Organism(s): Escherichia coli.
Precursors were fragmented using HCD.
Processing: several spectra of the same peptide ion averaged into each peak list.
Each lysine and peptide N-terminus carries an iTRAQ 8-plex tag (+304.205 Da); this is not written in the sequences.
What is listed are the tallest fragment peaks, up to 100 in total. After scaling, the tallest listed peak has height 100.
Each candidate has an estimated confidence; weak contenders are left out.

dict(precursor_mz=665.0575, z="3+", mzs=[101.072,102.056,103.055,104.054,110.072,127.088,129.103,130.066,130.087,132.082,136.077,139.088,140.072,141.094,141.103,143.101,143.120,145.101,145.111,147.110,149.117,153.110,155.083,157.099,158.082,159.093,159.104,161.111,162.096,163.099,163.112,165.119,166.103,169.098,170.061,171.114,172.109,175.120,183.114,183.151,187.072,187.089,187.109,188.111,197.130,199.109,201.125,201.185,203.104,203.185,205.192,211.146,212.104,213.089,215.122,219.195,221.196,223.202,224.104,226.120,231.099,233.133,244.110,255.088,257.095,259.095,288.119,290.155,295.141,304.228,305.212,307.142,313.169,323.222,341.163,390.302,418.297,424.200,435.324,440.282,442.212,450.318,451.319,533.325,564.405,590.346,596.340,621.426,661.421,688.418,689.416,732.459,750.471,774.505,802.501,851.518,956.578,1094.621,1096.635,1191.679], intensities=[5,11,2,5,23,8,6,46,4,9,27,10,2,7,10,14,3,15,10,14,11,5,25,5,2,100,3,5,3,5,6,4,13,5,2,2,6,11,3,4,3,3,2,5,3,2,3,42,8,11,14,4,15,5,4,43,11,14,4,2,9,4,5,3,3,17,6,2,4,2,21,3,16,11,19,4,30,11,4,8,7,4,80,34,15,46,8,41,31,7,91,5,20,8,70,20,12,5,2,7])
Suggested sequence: LDGVIPGWTEGLK - confident, 99%
Calculated mass: 1992.1505 Da
Matched intensity: 58%
Bond coverage: 12 of 12
Protein match: FKBP-type peptidyl-prolyl cis-trans isomerase FkpA (fkpA, P45523)
Location: 195-207
Residues whose order the peaks leave open: none
Assignments:
102.06	imm(E)
127.09	internal PG-CO
129.10	internal GV-CO
143.12	internal GL-CO
155.08	internal PG
157.10	internal GV
159.09	imm(W)
171.11	internal GL
183.15	internal IP-CO
187.07	internal EG
203.10	internal TE-CO
211.15	internal IP
213.09	internal TE-H2O
231.10	internal TE
244.11	internal GW
288.12	internal TEG
305.21	intact tag
341.16	internal PGW
390.30	a1
418.30	b1
442.21	internal PGWT
451.32	y1
533.33	b2
564.41	y2
590.35	b3
596.34	y8++
621.43	y3
661.42	a4
689.42	b4
732.46	y4-H2O
750.47	y4
774.51	a5
802.50	b5
851.52	y5
956.58	b7
1094.62	y7
1191.68	y8